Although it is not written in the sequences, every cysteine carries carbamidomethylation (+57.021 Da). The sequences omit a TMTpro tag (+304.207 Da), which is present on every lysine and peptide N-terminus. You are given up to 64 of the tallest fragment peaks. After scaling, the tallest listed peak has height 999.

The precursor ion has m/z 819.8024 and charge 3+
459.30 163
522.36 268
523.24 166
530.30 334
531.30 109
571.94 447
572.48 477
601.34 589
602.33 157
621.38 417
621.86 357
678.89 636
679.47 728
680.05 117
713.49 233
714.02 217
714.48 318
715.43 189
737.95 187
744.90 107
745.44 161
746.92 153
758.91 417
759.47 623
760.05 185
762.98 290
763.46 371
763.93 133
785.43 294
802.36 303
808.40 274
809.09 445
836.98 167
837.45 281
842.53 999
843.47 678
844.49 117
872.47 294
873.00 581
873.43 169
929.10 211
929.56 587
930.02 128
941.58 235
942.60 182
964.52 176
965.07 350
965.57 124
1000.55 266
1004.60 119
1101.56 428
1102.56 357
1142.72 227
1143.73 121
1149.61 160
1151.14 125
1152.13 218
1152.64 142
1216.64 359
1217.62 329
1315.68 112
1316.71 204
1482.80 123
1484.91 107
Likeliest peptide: RPISITAVVDCVGALAAGNLR
ID confidence: very strong, 99%
Calculated monoisotopic mass: 2456.3858 Da
Error: -0.2 ppm
Bond coverage: 11 of 20
Observed mass: 2456.385 Da
Stretches of unproven order: R1-A7, G18-R21
Fragment annotation:
459.30 163 y4
522.36 268 b7²⁺
523.24 166 ?
530.30 334 y5
531.30 109 y5 iso1
571.94 447 b8²⁺
572.48 477 ?
601.34 589 y6
602.33 157 y6 iso1
621.38 417 b9²⁺
621.86 357 ?
678.89 636 b10²⁺
679.47 728 ?
680.05 117 ?
713.49 233 ?
714.02 217 ?
714.48 318 y7
715.43 189 y7 iso1
737.95 187 ?
744.90 107 ?
745.44 161 ?
746.92 153 ?
758.91 417 b11²⁺
759.47 623 ?
760.05 185 ?
762.98 290 ?
763.46 371 ?
763.93 133 ?
785.43 294 y8
802.36 303 ?
808.40 274 b12²⁺
809.09 445 ?
836.98 167 ?
837.45 281 b13²⁺
842.53 999 y9
843.47 678 y9 iso1
844.49 117 ?
872.47 294 b14²⁺
873.00 581 ?
873.43 169 ?
929.10 211 b15²⁺
929.56 587 ?
930.02 128 ?
941.58 235 y10
942.60 182 y10 iso1
964.52 176 b16²⁺
965.07 350 ?
965.57 124 ?
1000.55 266 b17²⁺
1004.60 119 ?
1101.56 428 y11
1102.56 357 y11 iso1
1142.72 227 b8
1143.73 121 b8 iso1
1149.61 160 ?
1151.14 125 ?
1152.13 218 ?
1152.64 142 ?
1216.64 359 y12
1217.62 329 y12 iso1
1315.68 112 y13
1316.71 204 ?
1482.80 123 ?
1484.91 107 ?

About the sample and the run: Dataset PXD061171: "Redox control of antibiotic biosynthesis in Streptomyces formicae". The analysed material came from Streptomyces formicae. The sample: material: whole-cell biomass; medium: SFM agar; time: 5 days growth. Peptides were produced with trypsin as the protease. Tandem mass spectra were obtained on Orbitrap Eclipse by means of CID fragmentation. Fragment masses are of low resolution, good to about 0.5 m/z.